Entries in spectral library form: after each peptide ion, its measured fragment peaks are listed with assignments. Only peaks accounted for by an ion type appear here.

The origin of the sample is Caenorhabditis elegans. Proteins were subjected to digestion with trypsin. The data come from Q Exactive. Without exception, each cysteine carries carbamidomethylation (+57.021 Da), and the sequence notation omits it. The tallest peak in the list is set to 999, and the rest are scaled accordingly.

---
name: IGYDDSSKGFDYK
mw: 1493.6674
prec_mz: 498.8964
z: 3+
mz: [136.08,310.18,129.10,193.10,147.11,691.29,171.11,120.08,629.29,143.12,1161.49,221.09,581.26,523.74,931.44,662.79,394.12,425.20,466.23]
intensity: [999,906,883,563,483,479,261,259,225,187,155,152,90,89,71,67,58,57,44]
ion: ["imm. Y","y2+","y1-H2O+","internal GY-CO","y1+","y12++","b2+","imm. F","y5+","a2+","y10+","internal GY","y10++","y9++","y8+","y11++","internal YDD","y3+","y8++"]
Reliability: very strong

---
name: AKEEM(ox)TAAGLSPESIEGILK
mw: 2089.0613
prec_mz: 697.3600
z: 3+
mz: [985.56,493.28,759.46,905.40,888.51,1072.58,1018.50,1105.51,484.28,559.35,848.37,430.30,227.10,147.11,749.35,536.79,314.13,199.11,887.39,777.34,1087.50,258.15,387.18,413.27]
intensity: [999,917,461,440,291,242,196,183,182,176,163,155,151,138,123,84,83,80,75,67,64,58,57,36]
ion: ["y9+","y9++","y7+","b9+","y8+","y10+","b10+","b11+","y9-H2O++","y5+","b8+","y4+","internal PE","y1+","a7+","y10++","internal SPE","internal PE-CO","b9-H2O+","b7+","b11-H2O+","internal KE","internal KEE","y4-NH3+"]
Reliability: very strong

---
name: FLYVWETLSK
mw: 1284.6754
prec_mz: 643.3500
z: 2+
mz: [120.08,233.16,136.08,261.16,1025.54,763.40,862.47,448.27,424.22,577.32]
intensity: [999,799,534,439,289,274,60,49,48,44]
ion: ["imm. F","a2+","imm. Y","b2+","y8+","y6+","y7+","y4+","b3+","y5+"]
Reliability: strong

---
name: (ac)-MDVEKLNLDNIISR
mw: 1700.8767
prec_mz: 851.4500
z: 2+
mz: [1057.60,944.52,388.15,602.36,289.09,1185.69,842.94,593.35,1314.74,360.16,758.38,830.48,717.39,262.15,517.20,174.06,707.40,344.14,657.87,740.36,229.12,375.24,488.32,764.92,872.41,842.44]
intensity: [999,888,466,427,383,375,318,302,289,284,257,246,245,166,163,160,150,124,121,118,103,100,51,46,36,33]
ion: ["y9+","y8+","b3+","y5+","b2+","y10+","prec-NH3++","y10++","y11+","a3+","b6+","y7+","y6+","y2+","b4+","b1+","y12++","internal DVE","y11++","b6-H2O+","internal VE","y3+","y4+","y13++","b7+","prec-H2O++"]
Reliability: very strong